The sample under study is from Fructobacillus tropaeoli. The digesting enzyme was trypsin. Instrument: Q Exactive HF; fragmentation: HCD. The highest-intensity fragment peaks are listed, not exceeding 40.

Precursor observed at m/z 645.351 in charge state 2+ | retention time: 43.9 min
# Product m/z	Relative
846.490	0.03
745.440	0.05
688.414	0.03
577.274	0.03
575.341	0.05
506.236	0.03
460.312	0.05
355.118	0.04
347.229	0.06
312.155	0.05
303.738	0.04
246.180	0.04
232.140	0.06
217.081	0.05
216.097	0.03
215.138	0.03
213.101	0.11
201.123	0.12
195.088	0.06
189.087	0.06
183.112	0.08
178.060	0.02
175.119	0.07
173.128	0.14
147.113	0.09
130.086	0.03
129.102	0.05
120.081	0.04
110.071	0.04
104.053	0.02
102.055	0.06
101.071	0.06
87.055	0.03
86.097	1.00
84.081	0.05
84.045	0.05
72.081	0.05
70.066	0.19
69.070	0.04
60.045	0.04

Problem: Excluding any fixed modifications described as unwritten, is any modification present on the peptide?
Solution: The answer is no.

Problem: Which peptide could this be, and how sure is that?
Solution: ISENTGLDLTVK, firm, 99%

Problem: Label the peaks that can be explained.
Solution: imm. L/I = 86.097, a2 = 173.128, b2 = 201.123, y1 = 147.113, b2-H2O = 183.112, imm. E = 102.055, internal-SE-CO = 189.087, y3 = 347.229, y4 = 460.312, internal-SE = 217.081, y1-H2O = 129.102, imm. E-H2O = 84.045, imm. V = 72.081, y7 = 745.440, b3-H2O = 312.155, y5 = 575.341, imm. K-NH3 = 84.081, y2 = 246.180, imm. S = 60.045, internal-NT = 216.097, internal-LT = 215.138, y1-NH3 = 130.086, imm. N = 87.055, y6 = 688.414, y8 = 846.490

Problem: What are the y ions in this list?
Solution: y1, y2, y3, y4, y5, y6, y7 and y8.

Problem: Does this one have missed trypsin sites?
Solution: No, none.